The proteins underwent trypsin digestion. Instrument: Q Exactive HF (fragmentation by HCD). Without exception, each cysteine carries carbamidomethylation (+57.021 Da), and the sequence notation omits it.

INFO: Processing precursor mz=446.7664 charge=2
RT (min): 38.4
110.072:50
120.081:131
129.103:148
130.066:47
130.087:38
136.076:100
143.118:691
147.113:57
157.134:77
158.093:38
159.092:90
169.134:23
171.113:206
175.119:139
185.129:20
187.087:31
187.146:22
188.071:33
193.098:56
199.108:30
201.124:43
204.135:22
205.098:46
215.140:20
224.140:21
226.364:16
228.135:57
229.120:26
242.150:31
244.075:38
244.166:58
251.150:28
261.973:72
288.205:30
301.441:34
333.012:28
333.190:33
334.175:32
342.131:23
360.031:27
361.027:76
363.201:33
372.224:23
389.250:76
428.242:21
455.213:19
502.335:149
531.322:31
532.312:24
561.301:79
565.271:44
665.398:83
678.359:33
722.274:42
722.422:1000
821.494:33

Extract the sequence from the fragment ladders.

The 2+ precursor ion, m/z 446.7664, has neutral mass 891.518 Da.

We read the y series from the C-terminus, starting from water plus a proton (19.018):
y1 175.119: +156.101 = R
y2 288.205: +113.086 = L/I
y3 389.250: +101.045 = T
y4 502.335: +113.085 = L/I
y5 665.398: +163.063 = Y
y6 722.422: +57.024 = G
y7 821.494: +99.072 = V
Remaining mass between the last y ion and MH+: 71.03 = A

b ladder, starting at 1.007 for a proton, read from the N-terminus:
b2 171.113: +170.106 = a gap that could be A + V, or G + L/I
b3 228.135: +57.022 = G

With a calculated mass of 891.518 Da, AVGYLTLR is the matched peptide. The mass differences alone cannot distinguish L from I.

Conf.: 0.99
Matched peaks: 175.119 -> y1 +R | 288.205 -> y2 +L | 389.250 -> y3 +T | 502.335 -> y4 +L | 665.398 -> y5 +Y | 722.422 -> y6 +G | 821.494 -> y7 +V | 171.113 -> b2 +AV | 228.135 -> b3 +G | 158.093 -> y1-NH3 | 372.224 -> y3-NH3 | 143.118 -> a2 | 187.146 -> int LT-CO | 215.140 -> int LT | 334.175 -> int GYL | 136.076 -> Y immonium